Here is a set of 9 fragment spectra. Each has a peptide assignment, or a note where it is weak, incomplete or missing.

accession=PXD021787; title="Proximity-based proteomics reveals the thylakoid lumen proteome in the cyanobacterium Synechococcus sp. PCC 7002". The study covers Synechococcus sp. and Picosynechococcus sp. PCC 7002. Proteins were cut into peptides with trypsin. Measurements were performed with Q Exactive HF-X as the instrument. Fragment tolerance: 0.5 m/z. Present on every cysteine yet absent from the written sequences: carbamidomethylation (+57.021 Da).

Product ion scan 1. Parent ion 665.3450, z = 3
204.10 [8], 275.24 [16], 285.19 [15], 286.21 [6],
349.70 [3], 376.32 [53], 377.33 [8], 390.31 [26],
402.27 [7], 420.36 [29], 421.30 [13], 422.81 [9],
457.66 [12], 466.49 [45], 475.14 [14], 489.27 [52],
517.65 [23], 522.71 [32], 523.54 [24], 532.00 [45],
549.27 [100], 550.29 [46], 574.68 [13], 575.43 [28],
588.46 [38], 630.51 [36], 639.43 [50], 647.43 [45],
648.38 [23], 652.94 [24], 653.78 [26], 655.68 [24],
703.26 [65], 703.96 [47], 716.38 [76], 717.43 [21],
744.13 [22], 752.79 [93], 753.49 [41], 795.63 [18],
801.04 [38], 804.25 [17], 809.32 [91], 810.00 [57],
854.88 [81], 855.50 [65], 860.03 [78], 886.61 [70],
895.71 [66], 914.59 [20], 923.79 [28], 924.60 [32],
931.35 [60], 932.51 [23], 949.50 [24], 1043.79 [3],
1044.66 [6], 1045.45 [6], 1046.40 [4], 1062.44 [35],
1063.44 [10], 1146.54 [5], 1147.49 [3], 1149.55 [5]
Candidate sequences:
#1 NGIWHDPEISQQVLTAGK via the M+1 peak - firm, 99%
Peak identities: y2 (204.10), y3 (275.24), b3 (285.19), y4 (376.32), y4 M+1 (377.33), y8(2+) (422.81), y9(2+) (466.49), b8(2+) (475.14), y5 (489.27), y10(2+) (522.71), b9(2+) (532.00), b10(2+) (575.43), y6 (588.46), b11(2+) (639.43), b12(2+) (703.26), y7 (716.38), y7 M+1 (717.43), b13(2+) (752.79), b14(2+) (809.32), y15(2+) (854.88), b15(2+) (860.03), b16(2+) (895.71), b17(2+) (923.79), y9 or b8-18 (931.35), b8 (949.50), y10 (1044.66), b9 (1062.44), b9 M+1 (1063.44), b10 (1149.55)

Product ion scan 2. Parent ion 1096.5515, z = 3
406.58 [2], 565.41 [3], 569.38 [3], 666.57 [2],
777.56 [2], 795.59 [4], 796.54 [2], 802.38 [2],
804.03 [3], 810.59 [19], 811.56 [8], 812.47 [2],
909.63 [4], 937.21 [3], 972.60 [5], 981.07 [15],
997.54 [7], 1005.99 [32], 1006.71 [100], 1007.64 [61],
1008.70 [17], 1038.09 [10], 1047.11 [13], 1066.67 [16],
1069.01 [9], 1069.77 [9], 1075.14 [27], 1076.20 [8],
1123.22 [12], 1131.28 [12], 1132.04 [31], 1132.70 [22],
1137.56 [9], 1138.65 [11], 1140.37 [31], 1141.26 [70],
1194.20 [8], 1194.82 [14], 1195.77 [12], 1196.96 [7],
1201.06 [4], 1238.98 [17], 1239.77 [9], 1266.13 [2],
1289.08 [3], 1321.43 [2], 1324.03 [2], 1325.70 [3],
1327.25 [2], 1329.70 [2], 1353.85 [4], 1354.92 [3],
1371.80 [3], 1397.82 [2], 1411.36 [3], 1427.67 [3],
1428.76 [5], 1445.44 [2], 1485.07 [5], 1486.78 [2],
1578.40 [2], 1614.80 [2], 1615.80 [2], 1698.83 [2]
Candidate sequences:
#1 YLGMDTWNNPPKELTEAMGMPVPPALLTAK via the M+2 peak - good, 90%
Peak identities: y11(2+) (569.38), y19(3+) (666.57), y8 (810.59), y8 M+1 (811.56), y9 (909.63), b17(2+) (981.07), y10 (1006.71), y10 M+1 (1007.64), b19(2+) (1075.14), y11 (1137.56), b20(2+) (1140.37), y12 (1194.82), y12 M+1 (1195.77), b22(2+) (1238.98), y13 (1325.70), y25(2+) (1353.85), y26(2+) (1411.36), b26(2+) (1427.67)

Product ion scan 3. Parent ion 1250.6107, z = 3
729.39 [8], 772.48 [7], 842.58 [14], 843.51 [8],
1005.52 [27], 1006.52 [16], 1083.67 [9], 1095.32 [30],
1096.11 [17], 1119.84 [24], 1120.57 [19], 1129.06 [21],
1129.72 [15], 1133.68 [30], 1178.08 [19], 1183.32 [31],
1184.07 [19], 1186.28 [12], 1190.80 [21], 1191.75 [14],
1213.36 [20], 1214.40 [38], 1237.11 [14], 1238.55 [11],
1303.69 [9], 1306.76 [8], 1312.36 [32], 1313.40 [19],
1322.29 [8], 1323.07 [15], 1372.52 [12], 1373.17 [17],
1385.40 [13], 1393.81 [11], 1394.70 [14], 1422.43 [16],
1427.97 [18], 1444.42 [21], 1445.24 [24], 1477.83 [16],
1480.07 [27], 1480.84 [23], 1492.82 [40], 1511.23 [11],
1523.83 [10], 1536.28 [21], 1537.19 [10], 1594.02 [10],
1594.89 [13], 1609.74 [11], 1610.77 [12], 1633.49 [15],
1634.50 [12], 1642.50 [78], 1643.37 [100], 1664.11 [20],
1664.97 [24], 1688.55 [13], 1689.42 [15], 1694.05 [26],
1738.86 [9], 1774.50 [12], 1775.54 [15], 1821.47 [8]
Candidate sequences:
#1 SIYTPDLATYGADDKFNHESAEGFIYIWGLPTR via the M+2 peak - good, 95%
Peak identities: y6 (729.39), b7-18 (772.48), y7 (842.58), y8 or b18(2+) (1005.52), y29(3+) (1095.32), y30(3+) (1129.06), y31(3+) (1183.32), y20(2+) (1190.80), b24-18(2+) (1306.76), y23(2+) (1312.36), b25(2+) (1372.52), y24(2+) (1393.81), y25(2+) (1444.42), y26(2+) (1480.07), y27(2+) (1536.28), y28(2+) (1594.02), y14 (1609.74), y14 M+1 (1610.77), y29(2+) (1642.50), b30(2+) (1688.55), y15 (1738.86), y31(2+) (1774.50)

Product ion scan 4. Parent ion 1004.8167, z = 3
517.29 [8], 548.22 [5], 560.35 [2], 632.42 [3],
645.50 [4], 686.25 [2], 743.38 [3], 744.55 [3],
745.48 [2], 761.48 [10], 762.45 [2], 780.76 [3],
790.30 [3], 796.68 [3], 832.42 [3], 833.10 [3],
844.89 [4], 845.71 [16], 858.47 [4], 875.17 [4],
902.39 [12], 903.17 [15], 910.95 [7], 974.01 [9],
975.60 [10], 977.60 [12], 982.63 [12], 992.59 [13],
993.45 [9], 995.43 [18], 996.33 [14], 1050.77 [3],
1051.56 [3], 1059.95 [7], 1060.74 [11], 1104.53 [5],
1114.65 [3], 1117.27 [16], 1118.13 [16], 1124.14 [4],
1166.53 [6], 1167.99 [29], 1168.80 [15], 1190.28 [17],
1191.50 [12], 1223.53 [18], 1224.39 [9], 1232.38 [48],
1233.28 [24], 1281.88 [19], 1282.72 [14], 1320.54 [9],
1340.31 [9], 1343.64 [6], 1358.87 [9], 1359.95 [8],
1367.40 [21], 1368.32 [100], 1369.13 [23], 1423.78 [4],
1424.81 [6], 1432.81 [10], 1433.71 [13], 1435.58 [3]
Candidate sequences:
#1 YLGDVETN[Deamidated]EADDRVLESETLEDGSILK via the M+1 peak - good, 85%
#2 YLGDVETNEADDRVLESETLEDGSILK via the M+2 peak - speculative, 5%
Peak identities (best match): y5 (517.29), b5 (548.22), y6 (632.42), y7-18 (743.38), y7 (761.48), y7 M+1 (762.45), y15(2+) (844.89), b16(2+) (910.95), y9 (975.60), y18(2+) (995.43), y19(2+) (1059.95), y10 (1104.53), b20-18(2+) or y20(2+) (1117.27), y21(2+) (1167.99), y22(2+) (1232.38), y12 (1320.54), y25(2+) (1368.32), y13 (1433.71)

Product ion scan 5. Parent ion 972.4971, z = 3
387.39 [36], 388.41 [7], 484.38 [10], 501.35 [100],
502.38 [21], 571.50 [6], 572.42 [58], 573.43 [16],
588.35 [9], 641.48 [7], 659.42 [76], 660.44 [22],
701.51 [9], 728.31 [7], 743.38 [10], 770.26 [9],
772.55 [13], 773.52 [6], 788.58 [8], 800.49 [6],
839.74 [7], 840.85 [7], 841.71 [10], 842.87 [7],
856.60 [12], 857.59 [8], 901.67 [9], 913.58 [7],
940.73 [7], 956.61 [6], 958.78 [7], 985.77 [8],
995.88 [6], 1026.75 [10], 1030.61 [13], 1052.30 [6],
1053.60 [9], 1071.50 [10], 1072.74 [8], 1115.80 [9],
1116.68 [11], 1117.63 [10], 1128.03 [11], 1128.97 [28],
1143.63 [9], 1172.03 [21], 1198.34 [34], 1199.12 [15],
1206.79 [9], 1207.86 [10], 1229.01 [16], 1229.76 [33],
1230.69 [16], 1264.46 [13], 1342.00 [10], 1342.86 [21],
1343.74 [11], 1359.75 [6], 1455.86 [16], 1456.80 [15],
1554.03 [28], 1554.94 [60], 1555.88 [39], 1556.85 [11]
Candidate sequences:
#1 GENLDTLLEMILLVSEIEELSANPDR via the M+2 peak - firm, 99%
Peak identities: y3 (387.39), y3 M+1 (388.41), y4-17 (484.38), y4 (501.35), y4 M+1 (502.38), y5 (572.42), y5 M+1 (573.43), y6-18 (641.48), y6 (659.42), y6 M+1 (660.44), b7 (743.38), y7 (772.55), y7 M+1 (773.52), b8 (856.60), b8 M+1 (857.59), y8 (901.67), b9 (985.77), y9 (1030.61), b10 (1116.68), b10 M+1 (1117.63), y10 (1143.63), b21(2+) (1172.03), b22-18(2+) (1198.34), b11 (1229.76), b11 M+1 (1230.69), b23(2+) (1264.46), b12 (1342.86), b12 M+1 (1343.74), y12 (1359.75), b13 (1455.86), b13 M+1 (1456.80), b14 (1554.94), b14 M+1 (1555.88)

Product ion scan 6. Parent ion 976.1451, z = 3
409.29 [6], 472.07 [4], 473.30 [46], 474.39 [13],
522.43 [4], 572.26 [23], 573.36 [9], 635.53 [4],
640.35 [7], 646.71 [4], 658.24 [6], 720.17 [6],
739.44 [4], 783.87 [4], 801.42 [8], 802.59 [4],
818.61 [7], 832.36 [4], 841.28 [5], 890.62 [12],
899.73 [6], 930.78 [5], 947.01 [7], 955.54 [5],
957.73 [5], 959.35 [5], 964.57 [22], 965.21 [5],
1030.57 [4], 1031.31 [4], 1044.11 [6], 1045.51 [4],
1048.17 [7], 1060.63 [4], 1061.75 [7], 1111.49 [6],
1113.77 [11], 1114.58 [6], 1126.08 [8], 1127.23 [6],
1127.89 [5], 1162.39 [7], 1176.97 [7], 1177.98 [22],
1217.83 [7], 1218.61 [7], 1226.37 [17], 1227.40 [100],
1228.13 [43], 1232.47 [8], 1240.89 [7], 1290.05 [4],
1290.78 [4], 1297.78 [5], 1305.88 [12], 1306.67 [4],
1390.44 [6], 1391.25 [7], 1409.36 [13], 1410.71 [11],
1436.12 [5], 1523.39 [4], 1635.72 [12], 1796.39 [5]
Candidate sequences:
#1 EAQETVVQYFDVLITEMQTQVPNDK via the M+1 peak - good, 90%
Peak identities: y4 (473.30), y4 M+1 (474.39), y5 (572.26), y5 M+1 (573.36), b6-18 (640.35), b6 (658.24), b7-18 (739.44), y7 (801.42), y7 M+1 (802.59), b9-17 (1031.31), y9 (1060.63), b19(2+) (1113.77), b20(2+) (1177.98), b21(2+) (1227.40), b12 (1409.36), b14 (1635.72)

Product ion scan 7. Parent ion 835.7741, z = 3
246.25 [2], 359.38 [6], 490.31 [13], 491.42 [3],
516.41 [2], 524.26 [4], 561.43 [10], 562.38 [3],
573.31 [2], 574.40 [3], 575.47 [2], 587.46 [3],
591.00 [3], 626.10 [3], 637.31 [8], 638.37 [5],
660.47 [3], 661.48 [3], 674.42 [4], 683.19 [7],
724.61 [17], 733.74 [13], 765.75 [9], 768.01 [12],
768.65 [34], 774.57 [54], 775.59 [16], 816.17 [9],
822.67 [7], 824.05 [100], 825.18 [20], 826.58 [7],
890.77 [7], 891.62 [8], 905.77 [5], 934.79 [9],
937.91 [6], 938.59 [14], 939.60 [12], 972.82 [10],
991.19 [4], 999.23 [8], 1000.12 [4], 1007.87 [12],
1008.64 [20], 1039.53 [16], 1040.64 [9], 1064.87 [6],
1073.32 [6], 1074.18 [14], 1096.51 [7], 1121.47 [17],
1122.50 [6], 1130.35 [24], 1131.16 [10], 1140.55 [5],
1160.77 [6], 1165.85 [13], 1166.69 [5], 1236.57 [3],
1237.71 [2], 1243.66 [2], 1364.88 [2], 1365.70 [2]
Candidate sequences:
#1 IAPELIGKDALDQTTVDYAMIAR via the M+1 peak - firm, 99%
Peak identities: y2 (246.25), y3 (359.38), y4 (490.31), y4 M+1 (491.42), b5 (524.26), y5 or b11(2+) (561.43), b6 (637.31), y6 or b14-18(2+) (724.61), b14(2+) (733.74), y21(3+) (774.57), b8 (822.67), y17(2+) (934.79), y8 (938.59), b18(2+) (972.82), y18(2+) (991.19), b19-18(2+) (999.23), b19(2+) (1007.87), b10 (1008.64), y9 (1039.53), y9 M+1 (1040.64), b21(2+) (1130.35), y10 (1140.55), y21(2+) (1160.77), b22(2+) (1165.85), b12 (1236.57), b12 M+1 (1237.71), b13 (1364.88)

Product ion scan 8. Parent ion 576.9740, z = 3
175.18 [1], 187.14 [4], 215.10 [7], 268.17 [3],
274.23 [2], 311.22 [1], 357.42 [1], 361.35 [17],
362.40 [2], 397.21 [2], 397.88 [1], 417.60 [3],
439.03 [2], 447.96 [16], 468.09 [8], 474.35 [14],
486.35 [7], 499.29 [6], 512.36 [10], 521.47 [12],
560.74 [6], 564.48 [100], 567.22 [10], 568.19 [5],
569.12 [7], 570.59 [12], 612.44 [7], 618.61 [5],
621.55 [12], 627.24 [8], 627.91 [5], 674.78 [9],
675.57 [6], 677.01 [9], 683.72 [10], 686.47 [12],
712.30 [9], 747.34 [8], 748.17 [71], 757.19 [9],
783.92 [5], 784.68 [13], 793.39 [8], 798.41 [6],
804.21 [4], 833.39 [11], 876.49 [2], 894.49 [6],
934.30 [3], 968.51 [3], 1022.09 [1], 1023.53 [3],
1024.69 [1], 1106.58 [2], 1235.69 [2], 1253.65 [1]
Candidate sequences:
#1 LTAAESLFTN[Deamidated]GFISVR via the M+2 peak - good, 90%
Peak identities: y1 (175.18), a2 (187.14), b2 (215.10), b3-18 (268.17), y2 (274.23), y3 (361.35), y3 M+1 (362.40), y7(2+) (397.21), b8(2+) (417.60), y8-18(2+) (439.03), y8(2+) (447.96), y4 (474.35), b5 (486.35), y9-18(2+) (512.36), y9(2+) (521.47), p-18(3+) (570.59), y11-18(2+) (612.44), y5 or y11(2+) (621.55), b12(2+) (627.24), b13-18(2+) (674.78), y12-18(2+) (677.01), b13(2+) (683.72), b7 (686.47), y14-18(2+) (748.17), y14(2+) (757.19), y7 (793.39), b8 (833.39), y8 (894.49), y9-18 (1023.53), y9-18 M+1 (1024.69), b11 (1106.58), b12 (1253.65)

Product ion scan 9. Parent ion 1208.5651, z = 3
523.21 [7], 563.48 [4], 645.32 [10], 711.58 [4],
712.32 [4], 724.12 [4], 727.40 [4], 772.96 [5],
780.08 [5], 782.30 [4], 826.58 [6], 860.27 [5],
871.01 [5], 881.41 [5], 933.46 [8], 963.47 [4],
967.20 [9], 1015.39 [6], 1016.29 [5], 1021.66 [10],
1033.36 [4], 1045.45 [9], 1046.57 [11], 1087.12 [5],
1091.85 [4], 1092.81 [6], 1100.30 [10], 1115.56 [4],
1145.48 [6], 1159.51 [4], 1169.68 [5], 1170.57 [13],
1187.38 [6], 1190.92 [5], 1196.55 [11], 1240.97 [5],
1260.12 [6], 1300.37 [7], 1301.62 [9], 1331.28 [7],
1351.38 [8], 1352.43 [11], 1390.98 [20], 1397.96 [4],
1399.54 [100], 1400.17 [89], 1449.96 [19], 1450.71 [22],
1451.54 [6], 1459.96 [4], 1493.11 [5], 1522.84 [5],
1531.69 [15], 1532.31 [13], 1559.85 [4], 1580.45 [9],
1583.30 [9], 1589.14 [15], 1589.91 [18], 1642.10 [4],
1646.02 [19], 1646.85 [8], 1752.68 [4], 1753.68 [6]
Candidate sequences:
#1 FWIDYTPTGDIDQFYSDLSVVDGEGQ[Deamidated]ELERK - fair, 75%
#2 FWIDYTPTGDIDQ[Deamidated]FYSDLSVVDGEGQELERK - speculative, 5%
Peak identities (best match): y16(2+) (881.41), y25(3+) (933.46), y27(3+) (1021.66), y9 (1046.57), y19(2+) (1100.30), b10 (1196.55), y24(2+) (1351.38), y25-18(2+) or y25-17(2+) (1390.98), y25(2+) (1399.54), y26(2+) (1449.96), y27-18(2+) (1522.84), y27(2+) (1531.69), y14 (1559.85), y28-18(2+) (1580.45), y28(2+) (1589.14), y29(2+) (1646.02)